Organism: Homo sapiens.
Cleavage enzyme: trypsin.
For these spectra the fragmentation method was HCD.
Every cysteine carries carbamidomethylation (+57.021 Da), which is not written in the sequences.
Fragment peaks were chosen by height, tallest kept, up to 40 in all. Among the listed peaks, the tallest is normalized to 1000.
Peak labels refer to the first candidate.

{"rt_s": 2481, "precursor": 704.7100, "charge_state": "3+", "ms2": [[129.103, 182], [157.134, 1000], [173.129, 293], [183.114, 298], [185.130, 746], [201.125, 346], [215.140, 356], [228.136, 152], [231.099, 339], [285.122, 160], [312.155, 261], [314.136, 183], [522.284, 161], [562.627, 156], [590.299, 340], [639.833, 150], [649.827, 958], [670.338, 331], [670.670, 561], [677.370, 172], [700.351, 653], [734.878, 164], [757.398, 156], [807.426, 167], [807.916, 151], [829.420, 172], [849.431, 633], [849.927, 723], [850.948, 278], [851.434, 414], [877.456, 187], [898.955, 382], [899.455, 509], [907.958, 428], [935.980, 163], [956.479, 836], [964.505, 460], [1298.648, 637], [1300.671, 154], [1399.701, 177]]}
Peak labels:
ion	m/z
y(11)	1298.65
y(11)^2	649.83
y(12)	1399.70
y(12)^2	700.35
y(14)^2	807.43
y(15)^2	850.95
y(16)^2	907.96
y(17)^2	964.51
b(2)	185.13
y(1)-H2O	129.10
y(16)-H2O^2	898.96
y(16)-NH3^2	899.46
a(2)	157.13
int TI	215.14
int IN	228.14
Candidate peptides:
- AIINSTITPNM(+15.99)TFTKTSQK (90%)
Mods: oxidation on M11
Formula: C91H154N24O31S
Calculated mass: 2111.0933 Da
Backbone bonds with an ion: 6 of 18
Protein's organism: Homo sapiens
Observed mass: 2111.108 Da